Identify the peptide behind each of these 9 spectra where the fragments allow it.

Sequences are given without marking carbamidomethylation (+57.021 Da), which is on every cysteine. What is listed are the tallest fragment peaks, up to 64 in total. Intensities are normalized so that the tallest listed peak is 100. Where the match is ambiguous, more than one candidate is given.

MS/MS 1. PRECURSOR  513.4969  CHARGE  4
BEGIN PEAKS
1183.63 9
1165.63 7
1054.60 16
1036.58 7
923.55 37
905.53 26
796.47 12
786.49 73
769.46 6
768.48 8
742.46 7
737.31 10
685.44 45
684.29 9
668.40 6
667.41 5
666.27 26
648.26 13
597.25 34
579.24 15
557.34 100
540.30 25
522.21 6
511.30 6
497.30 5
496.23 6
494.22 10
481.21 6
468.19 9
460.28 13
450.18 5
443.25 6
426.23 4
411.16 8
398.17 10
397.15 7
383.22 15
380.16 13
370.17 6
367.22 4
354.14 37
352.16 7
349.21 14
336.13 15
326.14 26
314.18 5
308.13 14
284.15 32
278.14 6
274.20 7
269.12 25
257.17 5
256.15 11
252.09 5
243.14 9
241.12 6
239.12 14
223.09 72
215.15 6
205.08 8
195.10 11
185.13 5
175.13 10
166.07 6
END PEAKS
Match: [+27.9949]-HGMWGSALEMHTKPWVR
P(correct): 0.80
Alternative assignments: something unlisted (prob. 0.20)
Peaks accounted for: 166.07 [b1+] | 175.13 [y1+] | 195.10 [a2+] | 205.08 [b2-H2O+] | 223.09 [b2+] | 256.15 [y2-H2O+] | 274.20 [y2+] | 326.14 [a3+] | 336.13 [b3-H2O+] | 354.14 [b3+] | 443.25 [y3-NH3+] | 460.28 [y3+] | 522.21 [b4-H2O+] | 540.30 [b4+ or y4-NH3+] | 557.34 [y4+] | 579.24 [b5-H2O+] | 597.25 [b5+] | 666.27 [b6-H2O+] | 668.40 [y5-NH3+] | 684.29 [b6+] | 685.44 [y5+] | 737.31 [b7-H2O+] | 768.48 [y6-H2O+] | 786.49 [y6+] | 796.47 [b14++] | 905.53 [y7-H2O+] | 923.55 [y7+] | 1036.58 [y8-H2O+] | 1054.60 [y8+] | 1165.63 [y9-H2O+] | 1183.63 [y9+]

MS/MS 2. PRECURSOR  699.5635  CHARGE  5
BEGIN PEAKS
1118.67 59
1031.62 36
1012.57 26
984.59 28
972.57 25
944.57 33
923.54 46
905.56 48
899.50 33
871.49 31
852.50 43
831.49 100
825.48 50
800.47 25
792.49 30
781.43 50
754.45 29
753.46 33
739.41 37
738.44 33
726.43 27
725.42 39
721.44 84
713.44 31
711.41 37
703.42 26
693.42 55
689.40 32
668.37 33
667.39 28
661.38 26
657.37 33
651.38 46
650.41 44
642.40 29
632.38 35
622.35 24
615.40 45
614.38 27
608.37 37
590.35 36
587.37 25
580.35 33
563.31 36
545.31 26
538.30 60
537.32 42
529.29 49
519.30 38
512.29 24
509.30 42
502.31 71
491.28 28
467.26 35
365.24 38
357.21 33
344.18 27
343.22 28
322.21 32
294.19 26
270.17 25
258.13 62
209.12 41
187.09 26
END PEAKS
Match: [+27.9949]-KHGSVIMAAVGEAIGKIDDLTGALSSLSELHAFK
P(correct): 0.80
Alternative assignments: something unlisted (prob. 0.20)
Peaks accounted for: 294.19 [y2+ or b2+] | 365.24 [y3+] | 502.31 [y4+] | 519.30 [b5-H2O+] | 537.32 [b5+] | 615.40 [y5+] | 622.35 [a6+] | 632.38 [b6-H2O+] | 650.41 [b6+] | 725.42 [b15++] | 739.41 [y21+++] | 781.43 [b7+] | 831.49 [y7+] | 852.50 [b8+] | 923.54 [b9+] | 944.57 [y8+] | 1031.62 [y9+] | 1118.67 [y10+]

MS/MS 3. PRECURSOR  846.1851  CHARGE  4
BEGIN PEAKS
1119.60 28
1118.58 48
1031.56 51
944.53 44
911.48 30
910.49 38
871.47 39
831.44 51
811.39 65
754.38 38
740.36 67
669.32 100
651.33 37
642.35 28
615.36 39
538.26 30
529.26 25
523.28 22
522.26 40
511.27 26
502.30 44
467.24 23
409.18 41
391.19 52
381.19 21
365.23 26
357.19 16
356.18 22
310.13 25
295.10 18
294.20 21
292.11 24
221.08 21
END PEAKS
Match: [+27.9949]-HGSVIM[+15.9949]AAVGEAIGKIDDLTGALSSLSELHAFK
P(correct): 0.40
Alternative assignments: something unlisted (prob. 0.60)
Peaks accounted for: 292.11 [b3-H2O+] | 294.20 [y2+] | 310.13 [b3+] | 365.23 [y3+] | 381.19 [a4+] | 391.19 [b4-H2O+] | 409.18 [b4+] | 502.30 [y4+] | 522.26 [b5+] | 615.36 [y5+] | 651.33 [b6-H2O+] | 669.32 [b6+] | 740.36 [b7+] | 811.39 [b8+] | 831.44 [y7+] | 910.49 [b9+] | 944.53 [y8+] | 1031.56 [y9+] | 1118.58 [y10+] | 1119.60 [y10+ 13C]

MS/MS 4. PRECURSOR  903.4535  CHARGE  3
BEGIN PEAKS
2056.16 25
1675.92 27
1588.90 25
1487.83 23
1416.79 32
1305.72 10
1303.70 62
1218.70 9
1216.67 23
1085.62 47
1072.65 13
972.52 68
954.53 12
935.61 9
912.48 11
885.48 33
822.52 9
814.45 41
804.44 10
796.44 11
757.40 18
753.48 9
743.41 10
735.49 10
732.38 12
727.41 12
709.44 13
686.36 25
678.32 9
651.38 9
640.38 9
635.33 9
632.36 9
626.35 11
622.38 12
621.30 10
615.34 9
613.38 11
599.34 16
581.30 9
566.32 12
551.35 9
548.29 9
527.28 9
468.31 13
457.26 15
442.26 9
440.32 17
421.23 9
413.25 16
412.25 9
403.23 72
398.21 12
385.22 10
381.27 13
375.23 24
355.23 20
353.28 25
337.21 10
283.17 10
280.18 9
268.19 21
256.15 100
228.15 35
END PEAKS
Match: [+28.0313]-NIFYSPLGISTALSMLSAGASGETHR
P(correct): 0.90
Peaks accounted for: 228.15 [a2+] | 256.15 [b2+] | 375.23 [a3+] | 385.22 [b3-H2O+] | 403.23 [b3+] | 413.25 [y3+] | 548.29 [b4-H2O+] | 566.32 [b4+] | 581.30 [y5-H2O+] | 599.34 [y5+] | 635.33 [b5-H2O+] | 686.36 [y6+] | 732.38 [b6-H2O+] | 735.49 [y15-H2O++] | 757.40 [y7+] | 796.44 [y8-H2O+] | 814.45 [y8+] | 885.48 [y9+] | 912.48 [b17++] | 954.53 [y10-H2O+] | 972.52 [y10+] | 1085.62 [y11+] | 1216.67 [y12+] | 1303.70 [y13+] | 1416.79 [y14+] | 1487.83 [y15+] | 1588.90 [y16+] | 1675.92 [y17+] | 2056.16 [y21+]

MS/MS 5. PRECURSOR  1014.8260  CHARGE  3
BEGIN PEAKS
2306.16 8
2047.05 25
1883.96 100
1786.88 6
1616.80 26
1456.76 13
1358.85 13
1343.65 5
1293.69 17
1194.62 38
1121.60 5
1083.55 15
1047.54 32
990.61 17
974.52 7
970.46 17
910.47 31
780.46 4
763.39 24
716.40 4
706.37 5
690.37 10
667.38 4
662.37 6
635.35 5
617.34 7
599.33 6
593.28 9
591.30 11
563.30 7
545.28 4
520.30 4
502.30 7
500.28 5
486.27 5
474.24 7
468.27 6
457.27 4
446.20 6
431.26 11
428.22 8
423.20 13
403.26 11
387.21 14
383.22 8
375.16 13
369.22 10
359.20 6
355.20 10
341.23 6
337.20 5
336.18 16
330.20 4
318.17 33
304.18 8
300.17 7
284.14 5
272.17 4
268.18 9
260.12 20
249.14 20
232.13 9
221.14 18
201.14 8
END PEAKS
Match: TFSLADVCVYPTIFTIFRFGLCEER isolated at M+1
P(correct): 0.90
Peaks accounted for: 221.14 [a2+] | 232.13 [b2-NH3+] | 249.14 [b2+] | 304.18 [y2+] | 318.17 [b3-H2O+ or b6++] | 336.18 [b3+] | 431.26 [b4-H2O+] | 502.30 [b5-H2O+] | 520.30 [b5+] | 563.30 [y13+++] | 593.28 [y4+] | 617.34 [b6-H2O+] | 635.35 [b6+] | 706.37 [y5+] | 716.40 [b7-H2O+] | 763.39 [y6+] | 910.47 [y7+]

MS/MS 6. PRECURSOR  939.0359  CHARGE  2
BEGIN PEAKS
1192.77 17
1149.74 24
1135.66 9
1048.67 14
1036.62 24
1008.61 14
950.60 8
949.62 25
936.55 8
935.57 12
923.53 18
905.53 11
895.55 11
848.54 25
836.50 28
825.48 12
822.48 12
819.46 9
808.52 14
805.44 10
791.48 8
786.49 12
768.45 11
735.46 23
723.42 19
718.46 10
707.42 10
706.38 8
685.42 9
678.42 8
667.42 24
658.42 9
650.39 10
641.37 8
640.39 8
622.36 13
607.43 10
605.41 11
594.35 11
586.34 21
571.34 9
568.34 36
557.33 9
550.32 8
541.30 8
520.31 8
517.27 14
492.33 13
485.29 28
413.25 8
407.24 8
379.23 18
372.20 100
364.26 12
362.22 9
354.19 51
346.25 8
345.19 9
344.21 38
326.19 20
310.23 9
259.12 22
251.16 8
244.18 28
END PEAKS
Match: [+27.9949]-ETIITVTGWIQHLIPK
P(correct): 0.90
Peaks accounted for: 244.18 [y2+] | 259.12 [b2+] | 344.21 [a3+] | 354.19 [b3-H2O+] | 372.20 [b3+] | 485.29 [b4+] | 568.34 [b5-H2O+] | 586.34 [b5+] | 607.43 [y5+] | 667.42 [b6-H2O+] | 685.42 [b6+] | 718.46 [y6-NH3+] | 735.46 [y6+] | 768.45 [b7-H2O+] | 786.49 [b7+] | 825.48 [b8-H2O+] | 848.54 [y7+] | 1192.77 [y10+]

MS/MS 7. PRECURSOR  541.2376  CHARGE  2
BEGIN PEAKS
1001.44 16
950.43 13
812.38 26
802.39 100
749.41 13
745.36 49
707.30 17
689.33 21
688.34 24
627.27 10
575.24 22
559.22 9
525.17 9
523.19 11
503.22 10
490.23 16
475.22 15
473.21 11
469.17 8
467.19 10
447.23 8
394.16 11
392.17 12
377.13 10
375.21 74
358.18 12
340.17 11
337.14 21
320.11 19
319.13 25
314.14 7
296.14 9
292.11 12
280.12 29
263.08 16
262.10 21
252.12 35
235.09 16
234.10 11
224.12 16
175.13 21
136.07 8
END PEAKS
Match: [+27.9949]-NHGGPTDAER
P(correct): 0.85
Alternative assignments: something unlisted (prob. 0.15)
Peaks accounted for: 175.13 [y1+] | 252.12 [a2+] | 262.10 [b2-H2O+] | 280.12 [b2+] | 296.14 [y5++] | 319.13 [b3-H2O+] | 337.14 [b3+] | 358.18 [y3-NH3+] | 375.21 [y3+] | 377.13 [b4-NH3+] | 394.16 [b4+] | 473.21 [b5-H2O+ or y4-NH3+] | 490.23 [y4+] | 575.24 [b6-NH3+] | 688.34 [y6+] | 707.30 [b7+] | 745.36 [y7+] | 802.39 [y8+]

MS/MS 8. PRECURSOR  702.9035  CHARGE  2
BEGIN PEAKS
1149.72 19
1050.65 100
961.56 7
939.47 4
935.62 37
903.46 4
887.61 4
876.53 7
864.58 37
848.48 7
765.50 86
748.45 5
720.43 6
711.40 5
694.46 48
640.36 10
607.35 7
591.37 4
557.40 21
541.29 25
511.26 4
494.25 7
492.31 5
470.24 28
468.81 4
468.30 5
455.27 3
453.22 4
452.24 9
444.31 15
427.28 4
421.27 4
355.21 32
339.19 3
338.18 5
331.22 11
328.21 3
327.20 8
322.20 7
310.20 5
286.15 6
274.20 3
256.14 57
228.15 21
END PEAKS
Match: [+27.9949]-NLVDAVAHILGVR
P(correct): 0.75
Alternative assignments: something unlisted (prob. 0.25)
Peaks accounted for: 228.15 [a2+] | 256.14 [b2+] | 274.20 [y2+] | 327.20 [a3+] | 331.22 [y3+] | 338.18 [b3-NH3+] | 355.21 [b3+] | 427.28 [y4-NH3+] | 444.31 [y4+] | 452.24 [b4-H2O+] | 468.30 [y9++] | 470.24 [b4+] | 541.29 [b5+] | 557.40 [y5+] | 640.36 [b6+] | 694.46 [y6+] | 711.40 [b7+] | 748.45 [y7-NH3+] | 765.50 [y7+] | 848.48 [b8+] | 864.58 [y8+] | 935.62 [y9+] | 961.56 [b9+] | 1050.65 [y10+] | 1149.72 [y11+]

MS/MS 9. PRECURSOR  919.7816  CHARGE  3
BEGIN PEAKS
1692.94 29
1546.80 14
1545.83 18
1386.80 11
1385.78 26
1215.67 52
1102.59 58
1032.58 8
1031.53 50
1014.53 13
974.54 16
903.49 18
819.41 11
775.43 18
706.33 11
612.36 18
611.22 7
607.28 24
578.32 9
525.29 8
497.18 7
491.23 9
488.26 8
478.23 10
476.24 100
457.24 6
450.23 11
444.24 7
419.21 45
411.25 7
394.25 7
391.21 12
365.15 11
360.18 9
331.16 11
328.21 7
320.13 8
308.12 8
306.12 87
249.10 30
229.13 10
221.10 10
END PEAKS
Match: [+28.0313]-GYGLGMMVEVFCGILAGAQYSNHVR
P(correct): 0.90
Peaks accounted for: 221.10 [a2+] | 249.10 [b2+] | 306.12 [b3+] | 391.21 [a4+] | 394.25 [y3-NH3+] | 411.25 [y3+] | 419.21 [b4+] | 476.24 [b5+] | 525.29 [y4+] | 607.28 [b6+] | 612.36 [y5+] | 706.33 [b13-H2O++] | 775.43 [y6+] | 819.41 [b8-H2O+ or b15-H2O++] | 903.49 [y7+] | 974.54 [y8+] | 1014.53 [y9-NH3+] | 1031.53 [y9+] | 1032.58 [y9+ 13C] | 1102.59 [y10+] | 1215.67 [y11+] | 1385.78 [y13+] | 1386.80 [y13+ 13C] | 1545.83 [y14+] | 1546.80 [y14+ 13C] | 1692.94 [y15+]

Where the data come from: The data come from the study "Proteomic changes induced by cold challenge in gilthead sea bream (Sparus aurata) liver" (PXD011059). Species: Sparus aurata. Liver lysed in urea/thiourea/CHAPS buffer with TissueLyser; filter-aided sample preparation (reduction, alkylation, trypsin); nanoLC (NanoAcquity) coupled to Q-TOF Ultima MS/MS; Sequest-HT in Proteome Discoverer; label-free quantification. The protease used was trypsin. Which instrument? Q-Tof Ultima. Fragments were measured at unit resolution, so match them within 0.5 m/z.